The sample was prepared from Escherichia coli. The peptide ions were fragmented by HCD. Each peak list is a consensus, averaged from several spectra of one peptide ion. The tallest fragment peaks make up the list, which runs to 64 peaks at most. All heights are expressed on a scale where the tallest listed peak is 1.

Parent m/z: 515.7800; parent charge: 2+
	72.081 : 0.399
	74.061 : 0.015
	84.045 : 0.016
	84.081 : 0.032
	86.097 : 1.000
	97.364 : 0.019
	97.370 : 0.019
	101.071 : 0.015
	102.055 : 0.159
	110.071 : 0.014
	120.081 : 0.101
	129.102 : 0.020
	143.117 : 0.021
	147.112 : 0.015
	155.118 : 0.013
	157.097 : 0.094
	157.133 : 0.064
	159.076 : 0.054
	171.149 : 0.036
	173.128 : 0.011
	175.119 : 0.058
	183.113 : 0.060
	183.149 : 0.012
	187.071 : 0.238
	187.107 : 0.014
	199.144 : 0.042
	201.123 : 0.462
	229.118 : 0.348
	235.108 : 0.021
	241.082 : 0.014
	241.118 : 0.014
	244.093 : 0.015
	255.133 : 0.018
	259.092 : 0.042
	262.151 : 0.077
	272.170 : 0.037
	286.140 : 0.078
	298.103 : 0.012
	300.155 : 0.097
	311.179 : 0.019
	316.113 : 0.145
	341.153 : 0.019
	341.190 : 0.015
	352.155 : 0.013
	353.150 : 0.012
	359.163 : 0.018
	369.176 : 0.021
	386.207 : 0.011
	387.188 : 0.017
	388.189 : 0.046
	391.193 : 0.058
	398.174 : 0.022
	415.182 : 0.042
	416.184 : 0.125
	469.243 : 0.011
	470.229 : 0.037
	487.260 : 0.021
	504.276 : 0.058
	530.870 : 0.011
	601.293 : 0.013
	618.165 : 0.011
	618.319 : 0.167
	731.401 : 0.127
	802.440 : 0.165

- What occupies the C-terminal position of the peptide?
  Arginine [R].

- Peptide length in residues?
  9 residues long.

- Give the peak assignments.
  y1 +R: 175.12
y2 +S: 262.15
y3 +E: 391.19
y4 +I: 504.28
y5 +N: 618.32
y6 +L: 731.40
y7 +A: 802.44
b2 +N(+0.98)L: 229.12
b3 +A: 300.16
y5-NH3: 601.29
a2: 201.12
Imm-E-H2O: 84.05
Imm-L/I: 86.10
Imm-E: 102.06

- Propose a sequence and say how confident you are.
  N(+0.98)LALNIESR, very high

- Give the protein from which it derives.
  6-phosphogluconate dehydrogenase, decarboxylating (gnd, P00350), residues 17 to 25.